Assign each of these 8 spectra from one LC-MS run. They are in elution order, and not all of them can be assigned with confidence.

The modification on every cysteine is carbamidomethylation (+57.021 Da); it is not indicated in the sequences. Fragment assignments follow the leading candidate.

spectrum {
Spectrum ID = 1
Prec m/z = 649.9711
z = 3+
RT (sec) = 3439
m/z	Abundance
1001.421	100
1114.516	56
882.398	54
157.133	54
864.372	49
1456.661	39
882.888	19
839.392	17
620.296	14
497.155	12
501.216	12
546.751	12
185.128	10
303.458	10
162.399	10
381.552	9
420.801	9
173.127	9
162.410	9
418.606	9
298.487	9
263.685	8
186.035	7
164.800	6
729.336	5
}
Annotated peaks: 620.296: y5 | 864.372: y7 | 1001.421: y8 | 501.216: y8(2+) | 1114.516: y9 | 1456.661: y12 | 882.398: y15(2+) | 185.128: b2 | 729.336: b13(2+) | 157.133: a2
Proposed peptide: ALSGYDQVLHEDETTNR
Certainty: 90%
Not ruled out: none found
Matched intensity: 72%
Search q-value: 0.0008
Neutral mass: 1946.891 Da
Peptide ends: one end was not made by the enzyme

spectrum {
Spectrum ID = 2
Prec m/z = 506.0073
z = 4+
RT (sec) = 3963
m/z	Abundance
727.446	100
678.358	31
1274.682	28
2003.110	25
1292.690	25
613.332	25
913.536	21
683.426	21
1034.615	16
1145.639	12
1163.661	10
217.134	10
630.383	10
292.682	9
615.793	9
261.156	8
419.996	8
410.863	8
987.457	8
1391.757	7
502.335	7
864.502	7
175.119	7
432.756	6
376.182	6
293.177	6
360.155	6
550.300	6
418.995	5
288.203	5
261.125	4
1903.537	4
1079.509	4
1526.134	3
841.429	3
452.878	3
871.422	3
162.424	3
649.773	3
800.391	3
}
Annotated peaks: 261.156: y2 | 376.182: y3 | 800.391: y7 | 871.422: y8 | 615.793: y11(2+) | 410.863: y11(3+) | 550.300: b5 | 678.358: b6
Proposed peptide: IAHVEQIPFDASSLHN(+0.98)NK
Certainty: 85%
Not ruled out: none found
Matched intensity: 15%
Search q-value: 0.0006
Neutral mass: 2020.000 Da

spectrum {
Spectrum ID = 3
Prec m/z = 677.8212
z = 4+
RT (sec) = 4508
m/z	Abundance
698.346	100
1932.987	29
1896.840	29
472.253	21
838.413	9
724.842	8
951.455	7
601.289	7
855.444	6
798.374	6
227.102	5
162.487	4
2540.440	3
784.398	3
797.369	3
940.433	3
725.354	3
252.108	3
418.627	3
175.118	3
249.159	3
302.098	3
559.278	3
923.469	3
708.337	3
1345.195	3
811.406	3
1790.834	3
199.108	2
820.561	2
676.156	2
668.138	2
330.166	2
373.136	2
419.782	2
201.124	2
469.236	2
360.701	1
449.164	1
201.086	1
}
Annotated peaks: 175.118: y1 | 472.253: y4 | 601.289: y5 | 698.346: y6 | 252.108: b2 | 724.842: b12(2+) | 798.374: b13(2+) | 1896.840: b16 | 199.108: int(PE-CO) | 201.086: int(EA) | 227.102: int(PE) | 302.098: int(GED) | 449.164: int(FGED)
Proposed peptide: HNIKKDDGTFYEFGEDIPEAPER picked at isotope +1
Certainty: 90%
Not ruled out: none found
Matched intensity: 64%
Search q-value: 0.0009
Neutral mass: 2707.256 Da (M+1 peak)

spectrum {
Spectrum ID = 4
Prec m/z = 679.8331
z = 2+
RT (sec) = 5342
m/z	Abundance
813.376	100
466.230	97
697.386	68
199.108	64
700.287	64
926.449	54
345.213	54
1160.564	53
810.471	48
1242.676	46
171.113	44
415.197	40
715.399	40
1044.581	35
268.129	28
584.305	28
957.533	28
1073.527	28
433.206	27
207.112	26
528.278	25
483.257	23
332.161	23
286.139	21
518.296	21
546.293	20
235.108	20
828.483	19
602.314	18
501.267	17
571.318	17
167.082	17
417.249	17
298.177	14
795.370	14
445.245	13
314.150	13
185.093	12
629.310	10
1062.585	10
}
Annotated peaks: 345.213: y3 | 700.287: y6 | 813.376: y7 | 1073.527: y9 | 1160.564: y10 | 629.310: y11(2+) | 199.108: b2 | 286.139: b3 | 433.206: b4 | 546.293: b5 | 501.267: y5-H3PO4 | 602.314: y6-H3PO4 | 715.399: y7-H3PO4 | 795.370: y7-H2O | 828.483: y8-H3PO4 | 1062.585: y10-H3PO4 | 268.129: b3-H2O | 415.197: b4-H2O | 528.278: b5-H2O | 171.113: a2 | 518.296: a5 | 167.082: int(PS-H2O) | 185.093: int(PS) | 207.112: int(SF-CO) | 235.108: int(SF) | 314.150: int(PSF-H2O) | 332.161: int(PSF) | 445.245: int(PSFI)
Proposed peptide: TPSFIITSS(+79.97)PTK
Certainty: 85%
Not ruled out: TPSFIITS(+79.97)SPTK (confidence 15%)
Too few site-determining ions to place the modification firmly.
Matched intensity: 64%
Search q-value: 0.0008
Neutral mass: 1357.652 Da
Peptide ends: one end was not made by the enzyme

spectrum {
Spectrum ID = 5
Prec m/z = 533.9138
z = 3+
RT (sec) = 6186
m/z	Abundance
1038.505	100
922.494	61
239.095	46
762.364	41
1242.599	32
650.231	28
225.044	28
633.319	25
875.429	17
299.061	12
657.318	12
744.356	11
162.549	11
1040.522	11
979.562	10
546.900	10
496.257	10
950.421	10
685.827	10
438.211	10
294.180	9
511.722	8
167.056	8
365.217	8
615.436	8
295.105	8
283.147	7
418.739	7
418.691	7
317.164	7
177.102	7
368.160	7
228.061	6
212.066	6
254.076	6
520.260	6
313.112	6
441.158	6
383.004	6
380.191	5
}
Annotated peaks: 294.180: y2 | 365.217: y3 | 496.257: y4 | 633.319: y5 | 317.164: y5(2+) | 762.364: y6 | 875.429: y7 | 1038.505: y8 | 1242.599: y10 | 657.318: y11(2+) | 685.827: y12(2+) | 744.356: y6-H2O | 212.066: b2-H2O | 368.160: int(GFY) | 380.191: int(LEH)
Proposed peptide: NN(+0.98)GAGFYLEHMAFK
Certainty: 80%
Not ruled out: N(+0.98)NGAGFYLEHMAFK (confidence 10%)
Neutral mass: 1598.720 Da

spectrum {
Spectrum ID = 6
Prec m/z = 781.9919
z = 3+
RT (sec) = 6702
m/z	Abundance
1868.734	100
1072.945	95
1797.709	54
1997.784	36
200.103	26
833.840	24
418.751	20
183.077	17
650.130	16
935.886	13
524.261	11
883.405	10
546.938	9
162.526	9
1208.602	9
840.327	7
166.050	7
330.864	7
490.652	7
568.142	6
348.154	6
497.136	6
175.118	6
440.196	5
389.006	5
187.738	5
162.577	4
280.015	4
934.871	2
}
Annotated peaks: 175.118: y1 | 524.261: y3 | 883.405: y6 | 833.840: y13(2+) | 1797.709: y14 | 1868.734: y15 | 934.871: y15(2+) | 1997.784: y16 | 1072.945: y17(2+) | 200.103: b2 | 183.077: b2-NH3 | 348.154: int(FEA)
Proposed peptide: AQFEAMATSNMQETEEWYR with a sodium ion in place of a proton (+21.982 Da); the site is not settled
Certainty: 40%
Not ruled out: none found
Neutral mass: 2342.954 Da

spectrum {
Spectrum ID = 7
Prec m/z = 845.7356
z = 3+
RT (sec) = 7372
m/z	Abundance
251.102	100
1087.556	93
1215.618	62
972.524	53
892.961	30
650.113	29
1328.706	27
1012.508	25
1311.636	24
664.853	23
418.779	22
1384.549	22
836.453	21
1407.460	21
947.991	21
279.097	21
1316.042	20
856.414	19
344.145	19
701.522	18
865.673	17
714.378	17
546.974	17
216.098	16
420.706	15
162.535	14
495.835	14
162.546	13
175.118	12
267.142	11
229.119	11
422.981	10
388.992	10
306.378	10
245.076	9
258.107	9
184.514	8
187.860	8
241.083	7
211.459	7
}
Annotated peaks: 175.118: y1 | 972.524: y8 | 1087.556: y9 | 1215.618: y10 | 1328.706: y11 | 664.853: y11(2+) | 714.378: y12(2+) | 892.961: y15(2+) | 279.097: b2 | 947.991: y16-H2O(2+) | 1012.508: y17-H2O(2+) | 251.102: a2 | 216.098: int(SQ) | 229.119: int(ID) | 245.076: int(DE) | 258.107: int(QE) | 344.145: int(DEV)
Proposed peptide: DYSQEQIDEVLQN(+0.98)HTEIVFAR
Certainty: 70%
Not ruled out: none found
Neutral mass: 2534.185 Da

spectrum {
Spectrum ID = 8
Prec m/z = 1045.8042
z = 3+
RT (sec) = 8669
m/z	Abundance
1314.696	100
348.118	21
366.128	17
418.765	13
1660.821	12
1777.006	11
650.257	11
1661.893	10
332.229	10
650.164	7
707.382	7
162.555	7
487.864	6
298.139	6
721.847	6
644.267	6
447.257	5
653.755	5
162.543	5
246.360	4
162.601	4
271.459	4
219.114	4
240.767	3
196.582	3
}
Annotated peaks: 332.229: y3 | 447.257: y4 | 1314.696: y12 | 707.382: y13(2+) | 1660.821: y15 | 366.128: b3 | 348.118: b3-H2O | 298.139: int(PAE)
Proposed peptide: DSYMQEFDTCVVSCVPAELTLENN(+0.98)GKK
Certainty: 60%
Not ruled out: none found
Neutral mass: 3134.391 Da

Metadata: Sample source (organism): Carassius carassius. The study asks how protein phosphorylation in the brain and liver of the anoxia-tolerant crucian carp changes during anoxia and reoxygenation. Fish were kept 5 days in normoxia, 5 days in anoxia, or 5 days in anoxia followed by 1 day of reoxygenation, and phosphopeptides were quantified label-free. This deposit holds only brain runs. Sample conditions: material: brain; extract: phosphopeptides (TiO2 enrichment). The enzyme used for digestion was trypsin. Instrument: Q Exactive.